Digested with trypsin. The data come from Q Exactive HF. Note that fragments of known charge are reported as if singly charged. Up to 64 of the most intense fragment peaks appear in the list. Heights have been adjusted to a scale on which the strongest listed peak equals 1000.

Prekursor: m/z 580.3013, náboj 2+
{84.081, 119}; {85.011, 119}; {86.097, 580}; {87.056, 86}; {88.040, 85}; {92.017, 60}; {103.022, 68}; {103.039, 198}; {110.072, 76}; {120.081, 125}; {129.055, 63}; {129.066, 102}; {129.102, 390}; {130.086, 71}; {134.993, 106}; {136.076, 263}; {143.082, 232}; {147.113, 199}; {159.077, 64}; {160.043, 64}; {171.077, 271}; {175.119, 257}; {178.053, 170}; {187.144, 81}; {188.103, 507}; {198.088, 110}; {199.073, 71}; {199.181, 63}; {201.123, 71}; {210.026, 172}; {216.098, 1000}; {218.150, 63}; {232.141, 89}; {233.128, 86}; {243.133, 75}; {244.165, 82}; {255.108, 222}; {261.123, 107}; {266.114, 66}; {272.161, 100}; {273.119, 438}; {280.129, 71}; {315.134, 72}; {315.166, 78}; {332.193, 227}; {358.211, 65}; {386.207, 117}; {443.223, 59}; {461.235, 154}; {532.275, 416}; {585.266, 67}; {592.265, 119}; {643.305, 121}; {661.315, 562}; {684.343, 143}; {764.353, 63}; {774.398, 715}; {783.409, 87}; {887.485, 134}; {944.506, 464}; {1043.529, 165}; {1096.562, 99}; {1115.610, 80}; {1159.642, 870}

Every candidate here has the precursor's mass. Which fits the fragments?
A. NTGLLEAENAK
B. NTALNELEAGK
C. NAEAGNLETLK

A, i.e. NTGLLEAENAK. Per candidate, the matched b and y ions number 12 for A, 4 for B and 2 for C.

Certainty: firm, 99%
Annotation:
imm. K-NH3: 84.081
imm. L/I: 86.097
a1: 87.056
y1-H2O: 129.102
y1-NH3: 130.086
y1: 147.113
internal-TG: 159.077
a2: 188.103
b2-H2O: 198.088
b2-NH3: 199.073
y2-NH3: 201.123
b2: 216.098
y2: 218.150
internal-LE: 243.133
b3-H2O: 255.108
internal-TGL: 272.161
b3: 273.119
y3-NH3: 315.166
y3: 332.193
a4: 358.211
b4: 386.207
y4-H2O: 443.223
y4: 461.235
y5: 532.275
y6-H2O: 643.305
y6: 661.315
y7: 774.398
y8: 887.485
y9: 944.506